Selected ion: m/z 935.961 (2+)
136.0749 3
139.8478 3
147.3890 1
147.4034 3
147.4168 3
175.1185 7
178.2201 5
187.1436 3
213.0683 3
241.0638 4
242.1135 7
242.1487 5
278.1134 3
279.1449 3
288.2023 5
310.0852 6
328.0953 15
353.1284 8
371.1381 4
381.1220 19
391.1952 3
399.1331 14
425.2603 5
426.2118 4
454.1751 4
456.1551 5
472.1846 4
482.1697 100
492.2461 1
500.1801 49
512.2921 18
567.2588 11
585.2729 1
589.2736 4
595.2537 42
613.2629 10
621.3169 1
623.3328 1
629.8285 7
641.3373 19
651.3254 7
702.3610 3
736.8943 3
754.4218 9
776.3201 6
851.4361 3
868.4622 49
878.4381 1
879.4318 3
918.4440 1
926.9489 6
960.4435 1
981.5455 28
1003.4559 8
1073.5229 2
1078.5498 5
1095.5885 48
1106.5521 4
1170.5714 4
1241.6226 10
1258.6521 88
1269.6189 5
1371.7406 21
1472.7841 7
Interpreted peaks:
* 482.1697 = b5-H2O
* 1258.6521 = y10
* 868.4622 = y7
* 500.1801 = b5
* 1095.5885 = y9
* 595.2537 = b6-H2O
* 981.5455 = y8
* 1371.7406 = y11
* 381.1220 = b4-H2O
* 641.3373 = y5
* 512.2921 = y4
* 328.0953 = b3
* 399.1331 = b4
* 1241.6226 = y10-NH3
* 613.2629 = b6
* 754.4218 = y6
* 1003.4559 = b9
* 175.1185 = y1
* 1472.7841 = y12
* 629.8285 = y10^2
* 310.0852 = b3-H2O
* 776.3201 = b7
* 926.9489 = p-H2O^2
* 288.2023 = y2
* 425.2603 = y3
* 472.1846 = a5
* 241.0638 = b2
* 371.1381 = a4
* 213.0683 = a2
* 136.0749 = immonium Y
* 736.8943 = y12^2
* 391.1952 = int(IYN)
* 278.1134 = int(YN)
* 851.4361 = y7-NH3
* 585.2729 = a6
* 621.3169 = y10-NH3^2
* 492.2461 = int(TIYN)
Proposed peptide: C(pyrocam)PSATIYNINIESHLR (favoured, 75%); something unlisted (outside chance, 25%)
Measured neutral mass: 1869.907 Da

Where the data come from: Recorded for this sample: run type: standard; material: synthetic tryptic peptide pool. Acquisition details: instrument Orbitrap Fusion ETD, fragmentation HCD. Sample: chemically synthesised peptides.